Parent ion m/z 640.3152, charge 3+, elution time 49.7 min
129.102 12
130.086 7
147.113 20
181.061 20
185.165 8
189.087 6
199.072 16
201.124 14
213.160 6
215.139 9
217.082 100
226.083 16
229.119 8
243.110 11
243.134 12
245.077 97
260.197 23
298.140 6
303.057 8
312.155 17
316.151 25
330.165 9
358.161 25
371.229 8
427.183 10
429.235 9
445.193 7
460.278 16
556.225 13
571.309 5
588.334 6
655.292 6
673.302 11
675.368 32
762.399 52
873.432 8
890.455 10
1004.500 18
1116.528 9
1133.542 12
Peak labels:
- y1 +K, 147.113
- y2 +L, 260.197
- y4 +AE, 460.278
- y5 +Q, 588.334
- y6 +S, 675.368
- y7 +S, 762.399
- y8 +Q, 890.455
- y9 +N, 1004.500
- y10 +E, 1133.542
- b2 +DE, 245.077
- b3 +L, 358.161
- b4 +S, 445.193
- b6 +EV, 673.302
- y1-H2O, 129.102
- y1-NH3, 130.086
- y3-H2O, 371.229
- y5-NH3, 571.309
- y8-NH3, 873.432
- b4-H2O, 427.183
- b5-H2O, 556.225
- b6-H2O, 655.292
- a2, 217.082
- a3, 330.165
- internal VL-CO, 185.165
- internal LS, 201.124
- internal VL, 213.160
- internal EL-CO, 215.139
- internal EV, 229.119
- internal NQ, 243.110
- internal EL, 243.134
- internal SEV-H2O, 298.140
- internal SEV, 316.151
- internal LSEV, 429.235
Peptide matches: {"DELSEVLENQSSQAELK": 0.99}
Calculated mass: 1917.9167 Da
Mass error: +3.7 ppm
Share of listed intensity explained: 87%
Bond coverage: 13 of 16
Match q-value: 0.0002
Observed mass: 1917.924 Da
Cleavage: one end was not made by the enzyme

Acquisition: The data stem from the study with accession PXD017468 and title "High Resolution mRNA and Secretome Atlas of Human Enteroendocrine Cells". Derived from Homo sapiens. The sample: material: organoid conditioned medium; treatment: forskolin; dose: 10 µM; time: 24 h secretion after 5 days differentiation; extract: 10 kDa filtrate, endogenous peptides. Digestion was done with trypsin. Acquisition: HCD on Q Exactive HF.